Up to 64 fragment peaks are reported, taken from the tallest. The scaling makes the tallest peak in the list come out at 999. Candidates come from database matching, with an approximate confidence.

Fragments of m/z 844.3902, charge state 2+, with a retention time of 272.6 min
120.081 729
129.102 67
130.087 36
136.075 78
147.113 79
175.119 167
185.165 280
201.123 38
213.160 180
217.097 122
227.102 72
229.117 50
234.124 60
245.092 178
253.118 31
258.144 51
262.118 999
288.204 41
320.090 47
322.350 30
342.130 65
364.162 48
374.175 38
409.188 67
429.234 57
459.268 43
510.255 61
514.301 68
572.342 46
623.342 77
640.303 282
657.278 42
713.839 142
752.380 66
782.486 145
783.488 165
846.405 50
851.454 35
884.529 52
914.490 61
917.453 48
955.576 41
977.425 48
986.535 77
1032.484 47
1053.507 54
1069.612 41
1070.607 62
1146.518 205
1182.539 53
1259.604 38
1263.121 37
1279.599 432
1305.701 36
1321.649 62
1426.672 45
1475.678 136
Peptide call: FNFPEDSVEIYAEK (high, 90%)
Modified residues: none; Monoisotopic mass: 1686.7777 Da; Matched intensity: 60%; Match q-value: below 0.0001; From protein: 30S ribosomal protein S3, chloroplastic (TRIADDRAFT_38207, B3S7B3); Observed mass: 1686.766 Da; Order not shown by the fragments: F1-N2, D6-S7, Y11-E13
Ions assigned: Imm-F (120.08) | y1-H2O (129.10) | y1-NH3 (130.09) | Imm-Y (136.08) | y1 (147.11) | int. VE-CO (201.12) | int. PE (227.10) | int. VE (229.12) | a2 (234.12) | b2-NH3 (245.09) | y2-H2O (258.14) | b2 (262.12) | int. PED (342.13) | b3 (409.19) | int. SVEI (429.23) | y4 (510.26) | y5 (623.34) | y11²⁺ (640.30) | y12²⁺ (713.84) | y6 (752.38) | y7 (851.45) | y9 (1053.51) | y10 (1182.54) | y11 (1279.60) | y12 (1426.67)

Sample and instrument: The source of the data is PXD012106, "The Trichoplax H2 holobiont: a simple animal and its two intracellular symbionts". The sample derives from Trichoplax sp. H2. Sample details: material: whole animals. Protein cleavage by trypsin. Instrument and fragmentation method: Q Exactive, HCD.